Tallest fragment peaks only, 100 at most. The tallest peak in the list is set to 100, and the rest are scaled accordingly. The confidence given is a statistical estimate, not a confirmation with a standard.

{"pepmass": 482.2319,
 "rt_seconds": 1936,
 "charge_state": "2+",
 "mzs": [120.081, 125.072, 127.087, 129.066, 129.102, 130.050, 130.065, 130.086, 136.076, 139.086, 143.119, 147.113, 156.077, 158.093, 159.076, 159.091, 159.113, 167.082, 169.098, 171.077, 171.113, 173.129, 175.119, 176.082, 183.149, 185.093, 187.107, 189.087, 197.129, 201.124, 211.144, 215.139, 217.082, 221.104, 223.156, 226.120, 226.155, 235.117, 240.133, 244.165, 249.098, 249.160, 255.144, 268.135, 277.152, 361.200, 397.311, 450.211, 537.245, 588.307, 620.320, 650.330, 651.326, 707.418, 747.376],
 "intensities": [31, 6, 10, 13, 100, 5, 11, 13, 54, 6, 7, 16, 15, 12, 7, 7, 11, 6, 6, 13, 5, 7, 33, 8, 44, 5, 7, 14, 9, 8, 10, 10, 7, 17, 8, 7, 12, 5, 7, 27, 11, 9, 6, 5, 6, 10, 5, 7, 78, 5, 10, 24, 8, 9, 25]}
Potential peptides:
  TDPISGMSR (99%)
Elemental formula: C38H66N12O15S
Matched intensity: 25%
Cleavages seen: 5 of 8
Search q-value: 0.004
Neutral mass: 962.449 Da
Cleavage: one end was not made by the enzyme
Explained peaks: 537.245: y5, 175.119: y1, 747.376: y7, 650.330: y6, 189.087: a2, 158.093: y1-NH3, 450.211: y4, 217.082: b2

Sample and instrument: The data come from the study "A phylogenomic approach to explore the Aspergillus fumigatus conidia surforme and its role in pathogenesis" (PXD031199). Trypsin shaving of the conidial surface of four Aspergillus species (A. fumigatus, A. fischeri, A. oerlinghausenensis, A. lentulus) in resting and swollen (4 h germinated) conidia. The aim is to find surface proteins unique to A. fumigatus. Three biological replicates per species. The sample: material: conidial surface peptides (trypsin shaving); medium: potato dextrose agar. Proteins were proteolysed with trypsin. Instrument of acquisition: Q Exactive HF.